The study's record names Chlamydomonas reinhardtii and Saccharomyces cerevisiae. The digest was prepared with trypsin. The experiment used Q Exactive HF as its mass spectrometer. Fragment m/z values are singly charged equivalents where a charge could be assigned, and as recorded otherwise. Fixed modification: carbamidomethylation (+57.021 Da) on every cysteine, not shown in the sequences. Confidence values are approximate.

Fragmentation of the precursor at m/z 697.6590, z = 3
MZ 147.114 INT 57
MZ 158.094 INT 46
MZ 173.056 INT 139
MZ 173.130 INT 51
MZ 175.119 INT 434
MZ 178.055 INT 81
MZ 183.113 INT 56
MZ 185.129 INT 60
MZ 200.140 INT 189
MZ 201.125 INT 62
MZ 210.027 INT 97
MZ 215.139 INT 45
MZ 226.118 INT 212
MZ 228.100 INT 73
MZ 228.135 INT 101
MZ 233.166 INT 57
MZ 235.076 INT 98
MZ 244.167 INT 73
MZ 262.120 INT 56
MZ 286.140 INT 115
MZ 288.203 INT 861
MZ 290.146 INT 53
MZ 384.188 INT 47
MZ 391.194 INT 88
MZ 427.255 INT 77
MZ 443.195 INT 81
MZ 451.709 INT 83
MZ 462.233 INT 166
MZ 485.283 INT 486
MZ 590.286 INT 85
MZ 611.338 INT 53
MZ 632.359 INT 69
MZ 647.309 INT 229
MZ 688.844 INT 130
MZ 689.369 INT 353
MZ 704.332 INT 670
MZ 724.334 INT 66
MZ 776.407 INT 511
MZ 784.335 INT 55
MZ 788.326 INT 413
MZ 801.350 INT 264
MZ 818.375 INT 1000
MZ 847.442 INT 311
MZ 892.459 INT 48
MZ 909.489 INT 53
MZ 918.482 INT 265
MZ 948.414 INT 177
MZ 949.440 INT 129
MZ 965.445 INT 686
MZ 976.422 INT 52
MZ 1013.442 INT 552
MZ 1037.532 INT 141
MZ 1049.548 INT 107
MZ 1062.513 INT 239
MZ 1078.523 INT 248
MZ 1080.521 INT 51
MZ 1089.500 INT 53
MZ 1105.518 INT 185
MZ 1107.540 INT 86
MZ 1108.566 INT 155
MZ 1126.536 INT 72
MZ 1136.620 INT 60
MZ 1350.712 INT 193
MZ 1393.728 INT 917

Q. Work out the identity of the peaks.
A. 175.119 = y1 +R, 290.146 = y2 +D, 391.194 = y3 +T, 462.233 = y4 +A, 590.286 = y5 +Q, 647.309 = y6 +G, 704.332 = y7 +G, 818.375 = y8 +N, 965.445 = y9 +F, 1078.523 = y10 +L, 235.076 = b2 +M(+15.99)S, 788.326 = b6, 443.195 = b7^2 +P, 1013.442 = b8 +Q, 158.094 = y1-17, 801.350 = y8-17, 948.414 = y9-17, 724.334 = b6-64, 949.440 = b8-64, 226.118 = internal-PQ, 262.120 = internal-FN

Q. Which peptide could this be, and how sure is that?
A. {"M(+15.99)SYKDFPQLFNGGQATDR": "99%"}

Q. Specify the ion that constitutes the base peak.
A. m/z 818.375 corresponds to y8, i.e. the last 8 residues (NGGQATDR), charge 1+.

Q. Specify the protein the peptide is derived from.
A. Dolichyl-diphosphooligosaccharide--protein glycosyltransferase subunit STT3 (STT3, P39007, Saccharomyces cerevisiae), residues 632 to 649.

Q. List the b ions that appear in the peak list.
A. b2, b6, b7 and b8.